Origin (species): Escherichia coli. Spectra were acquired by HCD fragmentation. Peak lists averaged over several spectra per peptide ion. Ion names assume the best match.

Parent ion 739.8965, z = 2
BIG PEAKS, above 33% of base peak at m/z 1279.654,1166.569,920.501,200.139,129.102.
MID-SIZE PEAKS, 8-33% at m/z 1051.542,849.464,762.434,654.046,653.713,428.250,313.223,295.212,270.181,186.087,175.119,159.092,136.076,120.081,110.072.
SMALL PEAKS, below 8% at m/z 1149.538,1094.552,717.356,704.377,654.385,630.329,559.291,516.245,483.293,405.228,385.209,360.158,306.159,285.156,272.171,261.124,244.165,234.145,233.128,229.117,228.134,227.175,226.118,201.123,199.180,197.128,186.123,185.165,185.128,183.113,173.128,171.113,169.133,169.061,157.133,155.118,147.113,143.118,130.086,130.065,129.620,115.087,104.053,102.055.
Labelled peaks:
104.053 → immonium M
120.081 → immonium F
175.119 → y1
183.113 → b2-NH3
200.139 → b2
201.123 → internal-ID-CO
229.117 → internal-ID
295.212 → b3-H2O
306.159 → y2
313.223 → b3
360.158 → internal-IDM
405.228 → y3
428.250 → b4
559.291 → b5
630.329 → b6
704.377 → y12++
717.356 → b7
762.434 → y6
849.464 → y7
920.501 → y8
1051.542 → y9
1149.538 → y10-NH3
1166.569 → y10
1279.654 → y11
Match: AKIDMASPFIVMR
Assignment confidence: 0.99
Mods: none | Formula: C66H111N17O17S2 | Calculated monoisotopic mass: 1477.7785 Da | Intensity explained: 56% | Species: Escherichia coli